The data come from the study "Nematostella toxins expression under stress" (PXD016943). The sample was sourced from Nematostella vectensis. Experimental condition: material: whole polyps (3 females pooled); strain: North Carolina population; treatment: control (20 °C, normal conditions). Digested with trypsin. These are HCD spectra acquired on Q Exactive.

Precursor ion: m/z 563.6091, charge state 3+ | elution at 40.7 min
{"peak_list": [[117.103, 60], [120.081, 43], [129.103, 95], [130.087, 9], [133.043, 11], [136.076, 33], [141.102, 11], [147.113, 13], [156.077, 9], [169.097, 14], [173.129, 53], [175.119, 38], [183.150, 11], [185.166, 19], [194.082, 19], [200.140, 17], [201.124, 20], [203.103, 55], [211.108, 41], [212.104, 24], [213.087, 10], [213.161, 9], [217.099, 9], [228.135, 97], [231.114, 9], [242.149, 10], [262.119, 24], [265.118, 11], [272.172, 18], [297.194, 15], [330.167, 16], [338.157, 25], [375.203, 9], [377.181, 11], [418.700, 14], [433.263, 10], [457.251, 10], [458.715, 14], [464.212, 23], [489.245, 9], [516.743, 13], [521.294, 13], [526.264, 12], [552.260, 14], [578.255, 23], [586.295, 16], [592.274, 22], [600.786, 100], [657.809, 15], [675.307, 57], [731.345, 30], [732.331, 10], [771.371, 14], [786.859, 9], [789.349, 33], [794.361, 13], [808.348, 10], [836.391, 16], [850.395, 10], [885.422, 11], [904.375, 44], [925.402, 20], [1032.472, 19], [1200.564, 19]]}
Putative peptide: VQFNPAKDNPNSSDR (99%)
Chemical formula: C70H109N23O26; Organism: Nematostella vectensis; Measured neutral mass: 1687.805 Da
Peak labels:
175.119	y1+
377.181	y3+
464.212	y4+
578.255	y5+
675.307	y6+
338.157	y6++
789.349	y7+
904.375	y8+
1032.472	y9+
516.743	y9++
552.260	y10++
1200.564	y11+
600.786	y11++
657.809	y12++
731.345	y13++
228.135	b2+
375.203	b3+
489.245	b4+
586.295	b5+
592.274	y11-NH3++
786.859	y14-NH3++
211.108	b2-NH3+
200.140	a2+
141.102	PA-CO internal
169.097	PA internal
212.104	NP internal
262.119	FN internal
297.194	PAK internal
526.264	PAKDN internal
120.081	immonium F